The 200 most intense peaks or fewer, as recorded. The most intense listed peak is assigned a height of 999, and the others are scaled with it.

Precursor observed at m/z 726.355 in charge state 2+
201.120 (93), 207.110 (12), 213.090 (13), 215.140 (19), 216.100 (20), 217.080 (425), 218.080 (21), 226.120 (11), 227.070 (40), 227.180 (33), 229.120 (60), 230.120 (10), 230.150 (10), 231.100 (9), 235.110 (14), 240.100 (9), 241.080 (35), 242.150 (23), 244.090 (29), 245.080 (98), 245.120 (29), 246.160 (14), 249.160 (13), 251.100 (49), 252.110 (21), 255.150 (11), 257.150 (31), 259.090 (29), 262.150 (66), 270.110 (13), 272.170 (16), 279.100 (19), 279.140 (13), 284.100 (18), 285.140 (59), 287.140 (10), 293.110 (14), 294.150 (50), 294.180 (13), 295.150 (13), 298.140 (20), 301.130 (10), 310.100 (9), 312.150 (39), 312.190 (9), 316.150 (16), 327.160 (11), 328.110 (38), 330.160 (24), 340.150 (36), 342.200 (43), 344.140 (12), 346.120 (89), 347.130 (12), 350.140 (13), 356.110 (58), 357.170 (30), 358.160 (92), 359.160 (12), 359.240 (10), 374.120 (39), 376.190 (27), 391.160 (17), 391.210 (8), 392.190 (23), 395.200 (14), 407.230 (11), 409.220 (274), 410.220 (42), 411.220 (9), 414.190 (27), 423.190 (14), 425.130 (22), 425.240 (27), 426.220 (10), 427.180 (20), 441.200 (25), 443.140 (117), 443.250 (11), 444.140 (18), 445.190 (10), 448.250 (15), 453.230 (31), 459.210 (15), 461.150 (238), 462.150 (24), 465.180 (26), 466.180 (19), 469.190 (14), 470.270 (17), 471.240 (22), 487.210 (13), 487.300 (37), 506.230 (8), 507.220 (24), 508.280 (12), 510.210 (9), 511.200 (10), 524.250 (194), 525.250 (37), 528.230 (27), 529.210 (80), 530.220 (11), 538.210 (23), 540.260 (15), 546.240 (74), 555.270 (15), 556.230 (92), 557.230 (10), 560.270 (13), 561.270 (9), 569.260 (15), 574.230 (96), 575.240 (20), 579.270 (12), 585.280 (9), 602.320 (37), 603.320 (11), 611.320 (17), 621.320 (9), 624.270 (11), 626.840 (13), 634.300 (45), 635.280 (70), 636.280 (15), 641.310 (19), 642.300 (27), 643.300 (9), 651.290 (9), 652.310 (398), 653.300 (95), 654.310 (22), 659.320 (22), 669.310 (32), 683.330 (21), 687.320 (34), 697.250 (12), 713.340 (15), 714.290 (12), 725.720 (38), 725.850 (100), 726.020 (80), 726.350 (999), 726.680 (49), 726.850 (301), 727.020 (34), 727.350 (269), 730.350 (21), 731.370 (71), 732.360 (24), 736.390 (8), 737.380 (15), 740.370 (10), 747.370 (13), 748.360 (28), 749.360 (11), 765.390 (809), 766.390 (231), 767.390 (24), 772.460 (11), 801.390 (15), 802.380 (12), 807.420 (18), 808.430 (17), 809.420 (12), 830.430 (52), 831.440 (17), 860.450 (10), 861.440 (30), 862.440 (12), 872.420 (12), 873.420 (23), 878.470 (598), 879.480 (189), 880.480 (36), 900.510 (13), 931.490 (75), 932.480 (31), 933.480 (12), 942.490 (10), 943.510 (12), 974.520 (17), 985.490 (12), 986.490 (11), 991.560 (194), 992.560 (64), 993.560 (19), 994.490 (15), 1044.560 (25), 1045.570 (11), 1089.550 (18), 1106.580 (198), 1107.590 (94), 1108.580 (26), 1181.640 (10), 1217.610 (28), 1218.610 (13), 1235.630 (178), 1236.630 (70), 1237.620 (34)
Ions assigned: y2 (262.150), y3 (409.220), y4 (524.250), y5 (652.310), y6 (765.390), y7 (878.470), y8 (991.560), y9 (1106.580), y10 (1235.630), b2 (217.080), b3 (346.120), b4 (461.150), b5 (574.230), b6 (687.320), y2-NH3 (245.120), y3-H2O (391.210), y3-NH3 (392.190), y4-H2O (506.230), y4-NH3 (507.220), y5-H2O (634.300), y5-NH3 (635.280), y6-H2O (747.370), y6-NH3 (748.360), y7-H2O (860.450), y7-NH3 (861.440), y8-NH3 (974.520), y9-NH3 (1089.550), y10-H2O (1217.610), b3-H2O (328.110), b4-H2O (443.140), b5-H2O (556.230), b6-H2O (669.310), a5 (546.240), a6 (659.320), precursor²⁺ (726.350), DL internal (229.120), EE-H2O internal (241.080), LQ internal (242.150), EE internal (259.090), EDL-H2O internal (340.150), DLL internal (342.200), EED-H2O internal (356.110), EDL internal (358.160), EED internal (374.120), QDF internal (391.160), EDL internal M+1 (359.160), y3 M+1 (410.220), y3 M+2 (411.220), b4-H2O M+1 (444.140), b4 M+1 (462.150), y4 M+1 (525.250), b5-H2O M+1 (557.230), y5-NH3 M+1 (636.280), precursor²⁺ M+1 (726.850), precursor²⁺ M+2 (727.350), y6-NH3 M+1 (749.360), y6 M+1 (766.390), y6 M+2 (767.390), y7-NH3 M+1 (862.440), y7 M+1 (879.480), y7 M+2 (880.480), y8 M+1 (992.560), y8 M+2 (993.560), y9 M+1 (1107.590), y10-H2O M+1 (1218.610), y10 M+1 (1236.630)
Sequence: SEEDLLLQDFSR
Match probability: 99%
Other candidates: none found
Mods: none
Elemental formula: C62H98N16O24
Calculated monoisotopic mass: 1450.6940 Da
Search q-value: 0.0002
Source protein: Translocon-associated protein subunit gamma (Ssr3, Q08013)
Protein's organism: Rattus norvegicus
Observed mass: 1450.695 Da
Peptide ends: one end was not made by the enzyme
Order not fixed by the main ion series: S1-E2, S11-R12

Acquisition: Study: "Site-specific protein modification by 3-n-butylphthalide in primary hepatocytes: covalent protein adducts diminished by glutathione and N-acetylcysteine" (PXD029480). The sample was taken from Rattus norvegicus. Cleaved with trypsin. Note that the instrument was Q Exactive HF-X.